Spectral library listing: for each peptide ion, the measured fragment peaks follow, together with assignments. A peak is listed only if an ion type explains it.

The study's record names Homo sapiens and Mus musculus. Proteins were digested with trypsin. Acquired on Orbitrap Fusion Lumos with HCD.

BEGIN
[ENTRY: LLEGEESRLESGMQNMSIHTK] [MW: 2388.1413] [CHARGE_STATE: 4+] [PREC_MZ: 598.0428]
| m/z | abundance | ion |
| :-: | :-: | :-: |
| 147.113 | 0.08 | y1 |
| 187.072 | 0.04 | EG internal |
| 199.181 | 1.00 | a2 |
| 215.139 | 0.16 | LE-CO internal |
| 227.176 | 0.42 | b2 |
| 243.109 | 0.05 | QN internal |
| 243.134 | 0.12 | LE internal |
| 248.161 | 0.12 | y2 |
| 338.183 | 0.04 | SIH internal |
| 356.218 | 0.05 | b3 |
| 367.209 | 0.05 | y3-H2O |
| 385.220 | 0.23 | y3 |
| 470.738 | 0.07 | y8-H2O++ |
| 471.233 | 0.09 | y8-NH3++ |
| 479.744 | 0.06 | y8++ |
| 498.305 | 0.08 | y4 |
| 545.267 | 0.07 | y9++ |
| 565.260 | 0.05 | y10-NH3++ |
| 567.324 | 0.04 | y5-H2O |
| 585.336 | 0.46 | y5 |
| 678.651 | 0.06 | y18+++ |
| 678.985 | 0.13 | y18+++ 13C |
| 716.376 | 0.19 | y6 |
| 721.665 | 0.15 | y19+++ |
| 722.000 | 0.22 | y19+++ 13C |
| 759.362 | 0.08 | y20+++ |
| 813.394 | 0.08 | y7-NH3 |
| 830.419 | 0.48 | y7 |
| 851.410 | 0.04 | y15-NH3++ |
| 859.919 | 0.07 | y15++ |
| 924.437 | 0.12 | y16++ |
| 941.452 | 0.21 | y8-NH3 |
| 958.477 | 0.14 | y8 |
| 988.963 | 0.06 | y17++ |
| 1008.963 | 0.07 | y18-NH3++ |
| 1017.469 | 0.26 | y18++ |
| 1081.993 | 0.05 | y19++ |
| 1300.636 | 0.06 | b12 |
END
Confidence: 99%

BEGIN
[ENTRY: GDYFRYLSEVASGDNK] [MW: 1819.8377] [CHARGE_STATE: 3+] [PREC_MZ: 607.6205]
| m/z | abundance | ion |
| :-: | :-: | :-: |
| 147.113 | 0.04 | y1 |
| 173.055 | 0.04 | b2 |
| 183.113 | 0.03 | LS-H2O internal |
| 189.087 | 0.04 | SE-CO internal |
| 199.071 | 0.04 | SE-H2O internal |
| 201.123 | 0.06 | LS internal |
| 217.082 | 0.13 | SE internal |
| 244.129 | 0.04 | y2-NH3 |
| 261.156 | 0.28 | y2 |
| 296.140 | 0.03 | y6++ |
| 336.119 | 0.04 | b3 |
| 336.670 | 0.04 | y7-H2O++ |
| 374.131 | 0.04 | SGDN internal |
| 376.182 | 0.05 | y3 |
| 433.204 | 0.23 | y4 |
| 458.221 | 0.03 | b7++ |
| 501.737 | 0.03 | b8++ |
| 502.226 | 0.03 | y5-H2O |
| 520.237 | 0.65 | y5 |
| 557.253 | 0.06 | b9-H2O++ |
| 566.259 | 0.04 | b9++ |
| 573.263 | 0.07 | y6-H2O |
| 591.273 | 1.00 | y6 |
| 639.289 | 0.11 | b5 |
| 669.837 | 0.05 | y12++ |
| 690.342 | 0.35 | y7 |
| 743.375 | 0.14 | y13++ |
| 801.375 | 0.04 | y8-H2O |
| 802.353 | 0.14 | b6 |
| 819.384 | 0.12 | y8 |
| 824.904 | 0.10 | y14++ |
| 887.443 | 0.07 | a7 |
| 906.416 | 0.22 | y9 |
| 915.435 | 0.22 | b7 |
| 984.457 | 0.11 | b8-H2O |
| 1002.468 | 0.16 | b8 |
| 1103.516 | 0.08 | a9 |
| 1113.497 | 0.06 | b9-H2O |
| 1131.510 | 0.77 | b9 |
| 1230.576 | 0.05 | b10 |
END
Confidence: 99%